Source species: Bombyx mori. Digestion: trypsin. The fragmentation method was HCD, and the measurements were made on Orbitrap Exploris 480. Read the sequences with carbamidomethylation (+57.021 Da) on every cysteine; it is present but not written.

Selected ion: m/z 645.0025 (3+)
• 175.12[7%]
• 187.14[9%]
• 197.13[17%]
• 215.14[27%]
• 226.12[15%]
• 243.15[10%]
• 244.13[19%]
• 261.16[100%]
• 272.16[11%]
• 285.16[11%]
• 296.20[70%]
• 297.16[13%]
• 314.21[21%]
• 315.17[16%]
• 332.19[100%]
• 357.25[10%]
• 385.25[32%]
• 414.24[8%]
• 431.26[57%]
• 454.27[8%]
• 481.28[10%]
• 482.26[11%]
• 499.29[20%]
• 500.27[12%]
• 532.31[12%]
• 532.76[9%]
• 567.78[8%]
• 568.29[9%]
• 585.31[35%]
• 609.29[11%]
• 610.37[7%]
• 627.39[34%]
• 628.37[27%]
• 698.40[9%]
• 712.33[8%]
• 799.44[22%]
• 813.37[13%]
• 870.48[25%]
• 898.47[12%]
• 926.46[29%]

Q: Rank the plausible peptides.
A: VRPEDDTIHATLPANQR (99%)

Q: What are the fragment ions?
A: {"175.12": "y_1", "567.78": "b_10^2", "568.29": "y_5-NH3", "585.31": "y_5", "698.40": "y_6", "712.33": "b_6", "799.44": "y_7", "813.37": "b_7", "870.48": "y_8", "898.47": "a_8", "926.46": "b_8"}

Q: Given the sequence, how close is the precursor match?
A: The m/z calculates to 645.0011, so the error is +2.2 ppm.

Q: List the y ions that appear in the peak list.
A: y1, y5, y6, y7 and y8.